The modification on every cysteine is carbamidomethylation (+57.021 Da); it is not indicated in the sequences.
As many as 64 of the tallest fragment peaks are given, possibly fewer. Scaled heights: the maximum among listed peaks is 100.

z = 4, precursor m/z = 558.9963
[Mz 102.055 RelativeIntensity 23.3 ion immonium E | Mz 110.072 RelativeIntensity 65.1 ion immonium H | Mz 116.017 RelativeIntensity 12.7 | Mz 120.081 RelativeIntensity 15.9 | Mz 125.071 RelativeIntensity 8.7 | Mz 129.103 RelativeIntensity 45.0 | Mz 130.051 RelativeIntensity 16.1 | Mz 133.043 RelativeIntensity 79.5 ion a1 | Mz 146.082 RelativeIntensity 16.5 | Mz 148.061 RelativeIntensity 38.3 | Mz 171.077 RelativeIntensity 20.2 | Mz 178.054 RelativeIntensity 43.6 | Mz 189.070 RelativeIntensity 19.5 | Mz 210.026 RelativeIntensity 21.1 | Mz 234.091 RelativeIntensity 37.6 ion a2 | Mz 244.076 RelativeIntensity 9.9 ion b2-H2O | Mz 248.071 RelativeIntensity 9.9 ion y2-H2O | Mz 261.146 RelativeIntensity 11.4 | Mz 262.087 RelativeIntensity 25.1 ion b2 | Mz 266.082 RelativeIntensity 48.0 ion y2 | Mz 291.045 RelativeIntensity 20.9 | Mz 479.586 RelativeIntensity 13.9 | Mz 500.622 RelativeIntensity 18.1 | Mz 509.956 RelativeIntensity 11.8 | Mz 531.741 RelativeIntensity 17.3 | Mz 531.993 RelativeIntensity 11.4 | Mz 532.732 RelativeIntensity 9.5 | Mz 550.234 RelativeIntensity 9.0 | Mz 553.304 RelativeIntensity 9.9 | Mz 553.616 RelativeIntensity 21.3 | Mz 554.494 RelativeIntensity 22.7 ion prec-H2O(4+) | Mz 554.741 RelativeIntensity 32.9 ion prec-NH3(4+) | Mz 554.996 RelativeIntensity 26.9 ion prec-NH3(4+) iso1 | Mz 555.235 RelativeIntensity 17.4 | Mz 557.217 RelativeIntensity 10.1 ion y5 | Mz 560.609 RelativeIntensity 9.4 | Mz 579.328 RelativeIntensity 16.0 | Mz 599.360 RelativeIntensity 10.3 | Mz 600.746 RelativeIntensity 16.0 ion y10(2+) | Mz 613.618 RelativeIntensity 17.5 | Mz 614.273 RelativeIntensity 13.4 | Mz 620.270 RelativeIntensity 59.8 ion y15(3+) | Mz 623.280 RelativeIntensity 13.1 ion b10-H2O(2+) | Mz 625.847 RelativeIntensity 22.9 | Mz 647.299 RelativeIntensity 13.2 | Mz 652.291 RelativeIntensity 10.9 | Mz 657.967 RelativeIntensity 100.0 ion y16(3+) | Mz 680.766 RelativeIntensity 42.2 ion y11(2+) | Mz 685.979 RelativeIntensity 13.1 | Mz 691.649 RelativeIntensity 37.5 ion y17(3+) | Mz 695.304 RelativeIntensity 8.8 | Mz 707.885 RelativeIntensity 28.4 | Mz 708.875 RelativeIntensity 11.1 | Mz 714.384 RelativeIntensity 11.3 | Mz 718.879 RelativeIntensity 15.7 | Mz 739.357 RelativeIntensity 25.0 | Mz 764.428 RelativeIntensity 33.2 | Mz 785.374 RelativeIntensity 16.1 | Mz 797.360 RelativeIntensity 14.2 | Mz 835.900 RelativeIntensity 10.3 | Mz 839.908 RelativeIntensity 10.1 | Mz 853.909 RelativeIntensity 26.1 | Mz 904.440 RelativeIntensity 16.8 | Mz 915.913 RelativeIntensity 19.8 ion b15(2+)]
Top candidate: CTLGRWVCTERPCPGHCS
Probability correct: 0.99
Not ruled out: none
Modified residues: only the fixed ones
Formula: C90H141N31O28S4
Calculated monoisotopic mass: 2231.9445 Da
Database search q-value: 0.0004
Protein match: Mucin-6 (MUC6, Q6W4X9)
Protein positions: 381-398
Neutral mass: 2231.956 Da
Residues the ladder does not order: G4-V7, T9-C13, P14-G15, C17-S18

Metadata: The sample originates from Homo sapiens. Conditions of this sample: genotype: wild type. No protease was used to prepare these peptides. Instrument | Orbitrap Exploris 480.